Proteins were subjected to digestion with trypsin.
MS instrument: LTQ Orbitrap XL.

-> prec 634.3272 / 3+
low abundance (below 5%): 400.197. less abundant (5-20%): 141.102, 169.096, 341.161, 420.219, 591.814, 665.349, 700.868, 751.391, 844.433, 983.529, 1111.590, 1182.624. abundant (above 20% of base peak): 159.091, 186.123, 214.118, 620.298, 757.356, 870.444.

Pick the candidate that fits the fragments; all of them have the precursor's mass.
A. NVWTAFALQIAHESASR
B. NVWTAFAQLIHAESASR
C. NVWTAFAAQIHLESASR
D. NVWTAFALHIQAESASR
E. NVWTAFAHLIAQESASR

Option: B; peptide: NVWTAFAQLIHAESASR.

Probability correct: 99%
Fragment assignments: immonium W at 159.091, a2 at 186.123, b2 at 214.118, b3 at 400.197, y4 at 420.219, y11++ at 591.814, y6 at 620.298, y12++ at 665.349, y13++ at 700.868, y14++ at 751.391, y7 at 757.356, y15++ at 844.433, y8 at 870.444, y9 at 983.529, y10 at 1111.590, y11 at 1182.624